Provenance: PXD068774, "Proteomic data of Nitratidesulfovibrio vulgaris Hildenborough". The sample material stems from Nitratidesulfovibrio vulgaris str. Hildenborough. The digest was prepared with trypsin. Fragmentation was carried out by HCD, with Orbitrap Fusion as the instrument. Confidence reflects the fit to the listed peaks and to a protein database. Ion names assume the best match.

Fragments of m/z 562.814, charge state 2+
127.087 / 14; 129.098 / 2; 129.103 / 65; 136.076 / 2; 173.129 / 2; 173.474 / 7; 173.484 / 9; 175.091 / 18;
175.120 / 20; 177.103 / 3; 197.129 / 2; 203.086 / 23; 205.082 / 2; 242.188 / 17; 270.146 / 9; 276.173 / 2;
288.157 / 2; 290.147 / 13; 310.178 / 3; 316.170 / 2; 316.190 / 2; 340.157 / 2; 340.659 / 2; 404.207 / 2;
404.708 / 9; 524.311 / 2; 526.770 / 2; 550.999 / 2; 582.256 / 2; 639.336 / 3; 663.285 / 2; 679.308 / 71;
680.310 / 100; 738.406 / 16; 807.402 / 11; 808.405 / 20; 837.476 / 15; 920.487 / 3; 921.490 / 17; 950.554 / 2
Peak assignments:
y(2) +YK 310.178
y(4) +TL 524.311
y(5) +D 639.336
y(6) +V 738.406
y(7) +V 837.476
y(8) +L 950.554
b(3) +SSL 288.157
y(1)-H2O 129.103
b(3)-H2O 270.146
immonium Y 136.076
Top candidate: SSLVVDTLYK (prob. 90%)
Mods: none
Elemental formula: C51H85N11O17
Backbone bonds with an ion: 6 of 9
Neutral mass: 1123.613 Da
Residues whose order the peaks leave open: T7-L8, Y9-K10
Looks chimeric with: AMLKPYEDR (2+), giving y(1) 175.120, b(2) 203.086, y(2) 290.147, b(3) 316.170, y(4) 582.256, y(5) 679.308, y(6) 807.402, y(7) 920.487